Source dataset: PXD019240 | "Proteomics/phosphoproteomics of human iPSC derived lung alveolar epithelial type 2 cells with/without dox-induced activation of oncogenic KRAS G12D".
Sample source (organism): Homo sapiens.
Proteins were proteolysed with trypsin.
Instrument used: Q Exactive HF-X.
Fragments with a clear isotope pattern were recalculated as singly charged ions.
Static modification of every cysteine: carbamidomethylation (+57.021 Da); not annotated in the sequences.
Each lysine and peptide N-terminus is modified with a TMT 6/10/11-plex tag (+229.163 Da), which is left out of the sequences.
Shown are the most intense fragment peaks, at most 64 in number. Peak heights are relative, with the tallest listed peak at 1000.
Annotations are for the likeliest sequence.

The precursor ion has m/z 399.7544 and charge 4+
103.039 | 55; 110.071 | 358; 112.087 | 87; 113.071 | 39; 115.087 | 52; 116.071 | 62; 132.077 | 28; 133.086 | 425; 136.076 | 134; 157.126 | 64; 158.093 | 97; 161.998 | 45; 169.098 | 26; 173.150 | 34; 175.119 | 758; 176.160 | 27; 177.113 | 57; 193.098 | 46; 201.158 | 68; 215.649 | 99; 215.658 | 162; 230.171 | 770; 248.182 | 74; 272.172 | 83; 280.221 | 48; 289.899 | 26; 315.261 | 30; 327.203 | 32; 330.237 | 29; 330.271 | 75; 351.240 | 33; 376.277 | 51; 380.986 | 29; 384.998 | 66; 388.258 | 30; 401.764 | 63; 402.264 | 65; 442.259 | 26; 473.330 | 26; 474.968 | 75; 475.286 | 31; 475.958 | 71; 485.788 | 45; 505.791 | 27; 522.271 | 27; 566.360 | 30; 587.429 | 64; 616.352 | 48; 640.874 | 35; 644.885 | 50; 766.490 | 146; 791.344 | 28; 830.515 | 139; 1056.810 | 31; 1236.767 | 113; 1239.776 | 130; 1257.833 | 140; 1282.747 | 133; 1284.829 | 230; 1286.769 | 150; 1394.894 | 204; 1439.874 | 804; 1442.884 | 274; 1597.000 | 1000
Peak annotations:
y1: 175.119
y4: 766.490
b1: 587.429
b2^2: 351.240
b3: 830.515
b5: 1284.829
y1-NH3: 158.093
imm H: 110.071
imm R-NH3: 112.087
intact tag: 230.171
Putative peptide: KNEPKHR [very strong]
Formula: C62[13C]12H125N18[15N]3O17 | Error: +0.6 ppm | Explained intensity: 32% | Backbone bonds with an ion: 5 of 6 | From protein: Small ribosomal subunit protein eS24 (RPS24, P62847) | Taxon: Homo sapiens | Neutral mass: 1594.988 Da | Stretches of unproven order: P4-K5